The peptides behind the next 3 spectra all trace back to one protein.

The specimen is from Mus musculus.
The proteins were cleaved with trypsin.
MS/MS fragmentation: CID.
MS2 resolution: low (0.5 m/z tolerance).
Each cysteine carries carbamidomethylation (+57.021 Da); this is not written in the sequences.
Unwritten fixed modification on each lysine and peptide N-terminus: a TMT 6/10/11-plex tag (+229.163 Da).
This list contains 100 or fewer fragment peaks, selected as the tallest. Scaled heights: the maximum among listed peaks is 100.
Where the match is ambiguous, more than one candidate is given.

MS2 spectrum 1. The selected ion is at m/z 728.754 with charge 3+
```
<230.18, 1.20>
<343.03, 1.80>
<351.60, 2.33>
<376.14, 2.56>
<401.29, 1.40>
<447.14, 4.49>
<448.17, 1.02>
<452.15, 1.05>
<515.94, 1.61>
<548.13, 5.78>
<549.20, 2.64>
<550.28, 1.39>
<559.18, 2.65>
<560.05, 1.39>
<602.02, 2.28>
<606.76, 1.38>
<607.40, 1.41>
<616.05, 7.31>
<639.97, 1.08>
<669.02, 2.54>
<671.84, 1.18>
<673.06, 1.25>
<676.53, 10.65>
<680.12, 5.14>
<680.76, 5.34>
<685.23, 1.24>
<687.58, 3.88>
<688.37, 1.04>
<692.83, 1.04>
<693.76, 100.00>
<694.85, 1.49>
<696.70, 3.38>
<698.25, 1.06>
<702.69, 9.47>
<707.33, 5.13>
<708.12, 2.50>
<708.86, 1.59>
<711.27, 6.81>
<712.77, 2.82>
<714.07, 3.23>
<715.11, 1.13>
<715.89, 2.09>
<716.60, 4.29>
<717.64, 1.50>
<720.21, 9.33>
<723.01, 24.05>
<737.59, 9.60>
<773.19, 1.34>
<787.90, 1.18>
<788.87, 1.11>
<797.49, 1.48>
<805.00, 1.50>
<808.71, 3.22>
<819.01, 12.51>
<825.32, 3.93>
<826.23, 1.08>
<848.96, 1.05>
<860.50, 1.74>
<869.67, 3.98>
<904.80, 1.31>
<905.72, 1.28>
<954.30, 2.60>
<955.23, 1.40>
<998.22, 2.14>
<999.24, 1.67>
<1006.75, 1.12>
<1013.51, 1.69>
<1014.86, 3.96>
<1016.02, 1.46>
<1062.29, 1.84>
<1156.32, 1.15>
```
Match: KDVTQSLENYTAK
Est. probability: 99%
Ions assigned:
376.14 → y1+
447.14 → y2+
548.13 → y3+
711.27 → y4+
825.32 → y5+
954.30 → y6+
351.60 → b2++
680.76 → b8++
737.59 → b9++
819.01 → b10++
723.01 → precursor-H2O+++
448.17 → y2+ 13C
549.20 → y3+ 13C
826.23 → y5+ 13C
955.23 → y6+ 13C

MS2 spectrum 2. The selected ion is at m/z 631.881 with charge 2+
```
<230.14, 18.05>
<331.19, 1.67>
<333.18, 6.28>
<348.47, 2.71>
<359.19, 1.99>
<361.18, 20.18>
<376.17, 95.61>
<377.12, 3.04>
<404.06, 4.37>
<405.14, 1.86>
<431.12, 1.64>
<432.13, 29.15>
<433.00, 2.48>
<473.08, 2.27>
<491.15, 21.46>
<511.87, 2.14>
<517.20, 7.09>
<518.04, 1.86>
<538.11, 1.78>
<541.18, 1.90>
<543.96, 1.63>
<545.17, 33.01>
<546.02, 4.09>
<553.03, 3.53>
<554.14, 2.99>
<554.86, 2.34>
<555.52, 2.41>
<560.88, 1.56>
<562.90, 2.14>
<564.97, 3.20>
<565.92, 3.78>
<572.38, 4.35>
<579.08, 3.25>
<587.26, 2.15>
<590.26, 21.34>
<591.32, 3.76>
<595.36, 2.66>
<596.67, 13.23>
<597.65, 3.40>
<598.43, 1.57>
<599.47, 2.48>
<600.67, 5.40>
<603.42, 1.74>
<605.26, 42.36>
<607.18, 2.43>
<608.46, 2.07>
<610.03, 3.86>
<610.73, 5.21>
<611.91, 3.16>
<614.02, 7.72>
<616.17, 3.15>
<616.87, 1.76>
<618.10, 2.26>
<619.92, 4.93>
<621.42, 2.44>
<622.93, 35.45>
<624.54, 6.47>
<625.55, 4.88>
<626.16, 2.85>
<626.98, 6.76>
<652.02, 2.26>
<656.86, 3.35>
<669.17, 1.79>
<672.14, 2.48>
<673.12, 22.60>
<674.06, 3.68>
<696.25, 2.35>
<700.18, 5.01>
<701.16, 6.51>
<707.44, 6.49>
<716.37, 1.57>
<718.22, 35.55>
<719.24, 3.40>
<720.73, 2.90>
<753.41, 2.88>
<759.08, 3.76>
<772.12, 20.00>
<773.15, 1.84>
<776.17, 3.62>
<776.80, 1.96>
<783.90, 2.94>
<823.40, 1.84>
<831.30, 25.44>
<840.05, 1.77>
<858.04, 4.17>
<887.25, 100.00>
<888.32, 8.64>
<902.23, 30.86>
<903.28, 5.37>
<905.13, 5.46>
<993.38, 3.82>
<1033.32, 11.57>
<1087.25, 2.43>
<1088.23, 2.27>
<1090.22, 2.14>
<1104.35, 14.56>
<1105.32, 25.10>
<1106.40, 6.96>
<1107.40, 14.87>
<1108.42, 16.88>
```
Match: MAIQVDK
Est. probability: 99%
Ions assigned:
376.17 → y1+
491.15 → y2+
590.26 → y3+
718.22 → y4+
831.30 → y5+
902.23 → y6+
361.18 → b1+
432.13 → b2+
545.17 → b3+
673.12 → b4+
772.12 → b5+
887.25 → b6+
473.08 → y2-H2O+
700.18 → y4-H2O+
333.18 → a1+
404.06 → a2+
517.20 → a3+
622.93 → precursor-H2O++
377.12 → y1+ 13C
433.00 → b2+ 13C
546.02 → b3+ 13C
591.32 → y3+ 13C
674.06 → b4+ 13C
719.24 → y4+ 13C
773.15 → b5+ 13C
888.32 → b6+ 13C
903.28 → y6+ 13C

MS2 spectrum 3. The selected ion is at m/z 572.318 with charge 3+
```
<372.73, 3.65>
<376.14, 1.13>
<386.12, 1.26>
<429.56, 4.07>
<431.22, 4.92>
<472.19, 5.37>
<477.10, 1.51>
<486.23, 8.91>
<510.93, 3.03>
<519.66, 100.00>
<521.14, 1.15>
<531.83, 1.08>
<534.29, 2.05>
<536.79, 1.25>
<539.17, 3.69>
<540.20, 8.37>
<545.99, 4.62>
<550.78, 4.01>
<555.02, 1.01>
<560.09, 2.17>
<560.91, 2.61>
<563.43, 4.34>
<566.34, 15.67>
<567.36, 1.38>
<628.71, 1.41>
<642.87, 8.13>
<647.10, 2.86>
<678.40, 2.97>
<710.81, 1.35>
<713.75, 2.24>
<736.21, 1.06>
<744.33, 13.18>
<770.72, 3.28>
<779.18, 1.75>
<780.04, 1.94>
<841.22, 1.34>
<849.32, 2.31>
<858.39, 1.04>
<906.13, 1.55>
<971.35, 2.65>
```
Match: RLQGSSLPSEAANR
Est. probability: 99%
Ions assigned:
431.22 → y4+
560.09 → y5+
647.10 → y6+
744.33 → y7+
372.73 → y7++
971.35 → b7+
486.23 → b7++
642.87 → b10++
678.40 → b11++
713.75 → b12++
770.72 → b13++
566.34 → precursor-H2O+++

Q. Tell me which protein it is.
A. Trafficking protein particle complex subunit 9 (Trappc9, Q3U0M1).

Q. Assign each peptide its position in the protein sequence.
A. RLQGSSLPSEAANR (270-283), KDVTQSLENYTAK (501-513), MAIQVDK (938-944).

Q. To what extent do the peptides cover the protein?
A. 34 of the 1148 residues, or 3%.